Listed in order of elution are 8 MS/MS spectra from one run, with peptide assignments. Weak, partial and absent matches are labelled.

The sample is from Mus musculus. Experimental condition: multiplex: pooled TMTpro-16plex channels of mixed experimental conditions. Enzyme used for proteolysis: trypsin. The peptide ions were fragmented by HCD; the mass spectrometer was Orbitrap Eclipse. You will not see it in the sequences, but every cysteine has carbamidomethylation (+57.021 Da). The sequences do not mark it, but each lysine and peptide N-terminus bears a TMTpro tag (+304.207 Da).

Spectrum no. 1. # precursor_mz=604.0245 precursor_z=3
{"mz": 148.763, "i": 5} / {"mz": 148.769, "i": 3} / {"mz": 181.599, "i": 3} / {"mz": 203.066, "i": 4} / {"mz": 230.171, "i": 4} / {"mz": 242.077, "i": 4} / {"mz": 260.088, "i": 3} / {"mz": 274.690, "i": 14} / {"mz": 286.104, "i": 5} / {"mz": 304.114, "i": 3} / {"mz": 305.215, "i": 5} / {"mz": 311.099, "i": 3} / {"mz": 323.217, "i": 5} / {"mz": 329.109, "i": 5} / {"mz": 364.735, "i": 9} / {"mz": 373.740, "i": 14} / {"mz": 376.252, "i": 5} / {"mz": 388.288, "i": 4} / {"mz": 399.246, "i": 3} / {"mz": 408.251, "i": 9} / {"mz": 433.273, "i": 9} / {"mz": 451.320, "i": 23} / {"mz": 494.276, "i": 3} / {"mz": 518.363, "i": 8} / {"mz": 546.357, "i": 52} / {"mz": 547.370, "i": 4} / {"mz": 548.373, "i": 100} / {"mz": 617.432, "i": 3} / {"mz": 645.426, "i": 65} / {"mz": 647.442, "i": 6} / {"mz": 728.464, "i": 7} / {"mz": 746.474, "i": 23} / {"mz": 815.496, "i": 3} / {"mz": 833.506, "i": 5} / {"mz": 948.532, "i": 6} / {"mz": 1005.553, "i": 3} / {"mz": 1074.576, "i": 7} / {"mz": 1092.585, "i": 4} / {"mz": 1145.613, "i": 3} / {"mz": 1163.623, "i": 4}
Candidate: AGIVTSDGSAVPK
Posterior probability: 0.99
Alternatives: none
Molecular formula: C67[13C]14H138N16[15N]4O25
Monoisotopic mass: 1809.0493 Da
Assigned peaks:
SD internal 203.066
SDG-H2O internal 242.077
SDG internal 260.088
y2²⁺ 274.690
TSD-H2O internal 286.104
TSD internal 304.114
intact tag 305.215
b1 376.252
b2 433.273
y1 451.320
a3 518.363
b3 546.357
y2 548.373
a4 617.432
b4 645.426
y3 647.442
b5-H2O 728.464
b5 746.474
b6-H2O 815.496
b6 833.506
b7 948.532
b8 1005.553
b9-H2O 1074.576
b9 1092.585
b10-H2O 1145.613
b10 1163.623

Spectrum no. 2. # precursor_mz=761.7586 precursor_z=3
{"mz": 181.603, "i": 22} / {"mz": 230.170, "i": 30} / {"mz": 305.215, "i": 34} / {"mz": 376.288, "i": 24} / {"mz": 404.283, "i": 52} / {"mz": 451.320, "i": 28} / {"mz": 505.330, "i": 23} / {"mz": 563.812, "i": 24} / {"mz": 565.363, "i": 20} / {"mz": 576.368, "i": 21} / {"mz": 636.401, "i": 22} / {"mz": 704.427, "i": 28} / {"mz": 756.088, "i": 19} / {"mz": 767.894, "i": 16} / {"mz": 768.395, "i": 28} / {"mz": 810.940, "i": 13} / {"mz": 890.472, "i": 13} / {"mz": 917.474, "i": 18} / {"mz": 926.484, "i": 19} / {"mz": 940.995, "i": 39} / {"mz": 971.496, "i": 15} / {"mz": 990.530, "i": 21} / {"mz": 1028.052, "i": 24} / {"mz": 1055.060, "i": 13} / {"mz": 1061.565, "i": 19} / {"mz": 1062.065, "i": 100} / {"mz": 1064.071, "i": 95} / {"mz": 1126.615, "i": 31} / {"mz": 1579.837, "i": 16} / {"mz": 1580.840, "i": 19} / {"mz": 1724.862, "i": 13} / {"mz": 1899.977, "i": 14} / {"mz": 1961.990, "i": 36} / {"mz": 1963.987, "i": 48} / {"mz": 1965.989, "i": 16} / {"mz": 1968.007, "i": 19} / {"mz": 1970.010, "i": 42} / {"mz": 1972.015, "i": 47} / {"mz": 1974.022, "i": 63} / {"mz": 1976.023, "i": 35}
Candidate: no confident match

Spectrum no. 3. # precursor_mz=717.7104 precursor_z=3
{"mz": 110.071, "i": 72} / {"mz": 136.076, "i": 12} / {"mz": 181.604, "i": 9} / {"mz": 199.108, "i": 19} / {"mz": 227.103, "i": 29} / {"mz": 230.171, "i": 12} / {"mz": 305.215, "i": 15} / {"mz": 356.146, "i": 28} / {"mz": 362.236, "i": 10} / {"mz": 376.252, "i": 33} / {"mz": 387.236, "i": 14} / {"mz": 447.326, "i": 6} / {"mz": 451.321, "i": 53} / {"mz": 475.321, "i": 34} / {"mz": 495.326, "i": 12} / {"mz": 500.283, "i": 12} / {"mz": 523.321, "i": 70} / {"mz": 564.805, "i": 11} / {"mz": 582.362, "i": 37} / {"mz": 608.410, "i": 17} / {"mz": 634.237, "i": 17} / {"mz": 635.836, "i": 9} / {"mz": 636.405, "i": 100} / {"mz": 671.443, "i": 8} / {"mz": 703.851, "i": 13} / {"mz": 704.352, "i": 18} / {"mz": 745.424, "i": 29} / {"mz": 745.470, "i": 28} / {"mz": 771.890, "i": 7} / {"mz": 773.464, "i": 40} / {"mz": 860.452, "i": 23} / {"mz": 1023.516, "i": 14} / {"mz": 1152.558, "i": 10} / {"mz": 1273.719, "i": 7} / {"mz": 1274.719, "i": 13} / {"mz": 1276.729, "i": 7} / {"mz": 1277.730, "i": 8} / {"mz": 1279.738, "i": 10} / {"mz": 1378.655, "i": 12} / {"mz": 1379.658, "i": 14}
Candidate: AFLHPEEYDYMK
Posterior probability: 0.99
Alternatives: none
Molecular formula: C88[13C]14H149N17[15N]4O27S
Monoisotopic mass: 2150.1004 Da
Assigned peaks:
H immonium 110.071
Y immonium 136.076
PE-CO internal 199.108
PE internal 227.103
intact tag 305.215
PEE internal 356.146
b1 376.252
b4²⁺ 387.236
y1 451.321
a2 495.326
b6²⁺ 500.283
b2 523.321
b7²⁺ 564.805
y2 582.362
a3 608.410
PEEYD internal 634.237
b3 636.405
b9²⁺ 703.851
b9²⁺+i 704.352
y3 745.424
a4 745.470
b4 773.464
y4 860.452
y5 1023.516
y6 1152.558
y8 1378.655
y8+i 1379.658

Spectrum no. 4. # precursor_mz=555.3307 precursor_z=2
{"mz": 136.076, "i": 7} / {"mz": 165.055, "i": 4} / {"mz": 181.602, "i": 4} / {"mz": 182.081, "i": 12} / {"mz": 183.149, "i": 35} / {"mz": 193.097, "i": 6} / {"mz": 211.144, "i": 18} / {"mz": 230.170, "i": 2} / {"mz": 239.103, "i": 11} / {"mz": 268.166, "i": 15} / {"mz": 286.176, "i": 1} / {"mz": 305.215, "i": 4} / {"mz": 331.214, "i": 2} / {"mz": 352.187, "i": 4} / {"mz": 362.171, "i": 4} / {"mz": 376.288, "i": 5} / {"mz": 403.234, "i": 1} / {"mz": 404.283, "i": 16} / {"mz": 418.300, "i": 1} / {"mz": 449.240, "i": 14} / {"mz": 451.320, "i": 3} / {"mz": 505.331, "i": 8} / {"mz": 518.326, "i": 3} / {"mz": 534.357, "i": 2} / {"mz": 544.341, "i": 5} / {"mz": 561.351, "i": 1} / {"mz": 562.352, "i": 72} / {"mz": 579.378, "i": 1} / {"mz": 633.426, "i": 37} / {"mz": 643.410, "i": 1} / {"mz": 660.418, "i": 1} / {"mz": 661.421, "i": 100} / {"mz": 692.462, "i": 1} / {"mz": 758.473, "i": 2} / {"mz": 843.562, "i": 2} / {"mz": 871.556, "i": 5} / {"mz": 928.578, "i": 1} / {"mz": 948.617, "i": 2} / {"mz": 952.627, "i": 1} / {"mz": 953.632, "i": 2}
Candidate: VTGVPLGY
Posterior probability: 0.99
Alternatives: none
Molecular formula: C46[13C]7H85N9[15N]2O14
Monoisotopic mass: 1108.6453 Da
Assigned peaks:
Y immonium 136.076
y1 182.081
PL-CO internal 183.149
PL internal 211.144
y2 239.103
PLG internal 268.166
intact tag 305.215
y3 352.187
a1 376.288
b1 404.283
y4 449.240
b2 505.331
a3 534.357
b3-H2O 544.341
b3 562.352
a4 633.426
b4-H2O 643.410
b4 661.421
b5 758.473
a6 843.562
b6 871.556
b7 928.578

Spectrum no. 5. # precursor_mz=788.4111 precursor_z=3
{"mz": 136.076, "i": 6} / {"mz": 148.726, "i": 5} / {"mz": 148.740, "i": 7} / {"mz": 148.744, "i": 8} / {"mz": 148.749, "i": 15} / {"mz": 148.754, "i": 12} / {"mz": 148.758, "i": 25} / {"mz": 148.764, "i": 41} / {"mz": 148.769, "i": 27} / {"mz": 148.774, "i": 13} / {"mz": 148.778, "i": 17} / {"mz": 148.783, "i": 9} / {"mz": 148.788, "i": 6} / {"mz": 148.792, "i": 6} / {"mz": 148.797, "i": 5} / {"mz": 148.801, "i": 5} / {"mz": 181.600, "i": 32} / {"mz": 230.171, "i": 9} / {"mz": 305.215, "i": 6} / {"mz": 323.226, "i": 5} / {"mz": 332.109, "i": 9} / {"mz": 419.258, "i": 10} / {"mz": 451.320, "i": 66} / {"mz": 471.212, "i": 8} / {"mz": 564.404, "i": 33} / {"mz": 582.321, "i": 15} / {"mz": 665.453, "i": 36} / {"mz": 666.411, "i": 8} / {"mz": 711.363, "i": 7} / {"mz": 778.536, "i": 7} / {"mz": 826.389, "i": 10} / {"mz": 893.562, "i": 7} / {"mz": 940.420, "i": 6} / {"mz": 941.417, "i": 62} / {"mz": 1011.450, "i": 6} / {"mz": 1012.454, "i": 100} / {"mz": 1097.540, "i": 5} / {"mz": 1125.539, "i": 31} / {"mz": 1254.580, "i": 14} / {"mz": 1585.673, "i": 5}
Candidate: NYT[Formyl]DDAIETDDLTIK
Posterior probability: 0.90
Alternatives: none
Molecular formula: C90[13C]14H165N19[15N]4O38
Monoisotopic mass: 2362.2037 Da
Assigned peaks:
Y immonium 136.076
intact tag 305.215
TDD internal 332.109
b1 419.258
y1 451.320
y2 564.404
b2 582.321
y3 665.453
b3 711.363
y4 778.536
b4 826.389
y5 893.562
b5 941.417
b6 1012.454
a7 1097.540
b7 1125.539
b8 1254.580
b11 1585.673

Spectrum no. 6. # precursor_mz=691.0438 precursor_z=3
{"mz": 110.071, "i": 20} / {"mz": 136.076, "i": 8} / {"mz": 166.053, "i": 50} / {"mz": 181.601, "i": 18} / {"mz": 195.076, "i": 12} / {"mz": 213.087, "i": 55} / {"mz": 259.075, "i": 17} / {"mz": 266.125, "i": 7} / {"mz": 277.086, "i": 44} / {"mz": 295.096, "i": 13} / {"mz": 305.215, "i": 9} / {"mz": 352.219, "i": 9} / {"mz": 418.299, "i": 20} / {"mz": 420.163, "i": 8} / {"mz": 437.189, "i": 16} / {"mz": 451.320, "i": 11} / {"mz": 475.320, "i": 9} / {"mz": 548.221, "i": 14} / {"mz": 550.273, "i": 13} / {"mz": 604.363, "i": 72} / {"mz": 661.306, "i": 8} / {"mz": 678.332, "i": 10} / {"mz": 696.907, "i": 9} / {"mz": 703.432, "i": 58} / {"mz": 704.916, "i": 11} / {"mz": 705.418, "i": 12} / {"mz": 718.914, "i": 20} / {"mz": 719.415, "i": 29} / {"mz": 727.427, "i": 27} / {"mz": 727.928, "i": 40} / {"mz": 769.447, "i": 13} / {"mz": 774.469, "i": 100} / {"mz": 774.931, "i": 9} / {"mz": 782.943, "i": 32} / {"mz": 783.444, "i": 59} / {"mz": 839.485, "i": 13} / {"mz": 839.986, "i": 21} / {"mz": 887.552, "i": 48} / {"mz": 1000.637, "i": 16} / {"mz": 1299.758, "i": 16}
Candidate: LGEVALLQGNHQIVEM[Oxidation]
Posterior probability: 0.99
Alternatives: none
Molecular formula: C84[13C]7H152N22[15N]2O28S
Monoisotopic mass: 2070.1104 Da
Assigned peaks:
H immonium 110.071
y1 166.053
HQ internal 266.125
y2-H2O 277.086
y2 295.096
intact tag 305.215
b1 418.299
QGNH internal 437.189
b2 475.320
b3 604.363
b4 703.432
b11²⁺ 718.914
b11²⁺+i 719.415
b5 774.469
b12²⁺ 782.943
b12²⁺+i 783.444
b13²⁺ 839.485
b13²⁺+i 839.986
b6 887.552
b7 1000.637
b10 1299.758

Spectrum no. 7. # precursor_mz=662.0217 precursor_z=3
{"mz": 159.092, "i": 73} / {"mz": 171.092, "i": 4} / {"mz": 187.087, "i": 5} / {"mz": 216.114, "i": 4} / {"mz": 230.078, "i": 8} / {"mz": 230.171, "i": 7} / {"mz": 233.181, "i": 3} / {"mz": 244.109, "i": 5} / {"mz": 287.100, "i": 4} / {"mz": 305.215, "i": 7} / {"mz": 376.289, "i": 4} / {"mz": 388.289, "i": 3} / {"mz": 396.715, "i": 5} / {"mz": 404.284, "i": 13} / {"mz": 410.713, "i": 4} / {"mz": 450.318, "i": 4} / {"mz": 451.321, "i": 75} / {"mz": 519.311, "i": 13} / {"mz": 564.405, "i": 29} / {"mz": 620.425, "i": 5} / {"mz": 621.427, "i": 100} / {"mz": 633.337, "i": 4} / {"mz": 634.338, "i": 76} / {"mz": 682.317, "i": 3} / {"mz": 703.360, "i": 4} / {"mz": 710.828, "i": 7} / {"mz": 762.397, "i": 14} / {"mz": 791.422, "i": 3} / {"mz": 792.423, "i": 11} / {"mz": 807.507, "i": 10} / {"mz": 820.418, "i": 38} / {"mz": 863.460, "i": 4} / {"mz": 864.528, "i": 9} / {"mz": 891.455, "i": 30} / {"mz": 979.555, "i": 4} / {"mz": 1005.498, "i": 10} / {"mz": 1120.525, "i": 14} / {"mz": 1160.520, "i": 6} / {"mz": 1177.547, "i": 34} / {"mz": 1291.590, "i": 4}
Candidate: VDDWANDGWGLK
Posterior probability: 0.99
Alternatives: none
Molecular formula: C78[13C]14H136N18[15N]4O26
Monoisotopic mass: 1983.0347 Da
Assigned peaks:
W immonium 159.092
GW-CO internal 216.114
ND internal 230.078
GW internal 244.109
NDG internal 287.100
intact tag 305.215
a1 376.289
b1 404.284
y1 451.321
b2 519.311
y2 564.405
y3 621.427
b3 634.338
a4 792.423
y4 807.507
b4 820.418
a5 863.460
y5 864.528
b5 891.455
y6 979.555
b6 1005.498
b7 1120.525
b8-NH3 1160.520
b8 1177.547

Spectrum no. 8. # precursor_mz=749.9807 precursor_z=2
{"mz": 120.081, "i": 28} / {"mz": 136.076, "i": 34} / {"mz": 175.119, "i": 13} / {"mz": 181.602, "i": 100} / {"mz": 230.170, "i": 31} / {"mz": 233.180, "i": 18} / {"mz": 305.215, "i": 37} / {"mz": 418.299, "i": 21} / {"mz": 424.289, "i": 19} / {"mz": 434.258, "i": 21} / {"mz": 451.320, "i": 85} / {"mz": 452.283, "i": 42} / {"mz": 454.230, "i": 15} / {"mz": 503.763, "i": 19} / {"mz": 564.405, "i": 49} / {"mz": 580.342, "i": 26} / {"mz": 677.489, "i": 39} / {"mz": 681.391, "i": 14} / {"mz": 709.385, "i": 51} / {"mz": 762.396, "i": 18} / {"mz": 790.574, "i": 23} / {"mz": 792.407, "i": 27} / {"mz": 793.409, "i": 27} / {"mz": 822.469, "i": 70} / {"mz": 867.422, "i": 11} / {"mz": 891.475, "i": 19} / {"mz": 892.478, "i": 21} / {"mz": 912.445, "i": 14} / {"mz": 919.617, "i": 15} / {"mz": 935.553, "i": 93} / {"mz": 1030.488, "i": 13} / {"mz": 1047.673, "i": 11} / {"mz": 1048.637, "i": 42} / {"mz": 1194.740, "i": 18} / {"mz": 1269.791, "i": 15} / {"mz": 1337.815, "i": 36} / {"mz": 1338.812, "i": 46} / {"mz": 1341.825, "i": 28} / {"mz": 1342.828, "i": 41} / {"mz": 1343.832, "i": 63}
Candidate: FQELLLK
Posterior probability: 0.99
Alternatives: none
Molecular formula: C59[13C]14H121N11[15N]4O17
Monoisotopic mass: 1497.9416 Da
Assigned peaks:
F immonium 120.081
intact tag 305.215
a1 424.289
y1 451.320
b1 452.283
y2 564.405
b2 580.342
y3 677.489
a3 681.391
b3 709.385
y4 790.574
b4 822.469
y5 919.617
b5 935.553
y6 1047.673
b6 1048.637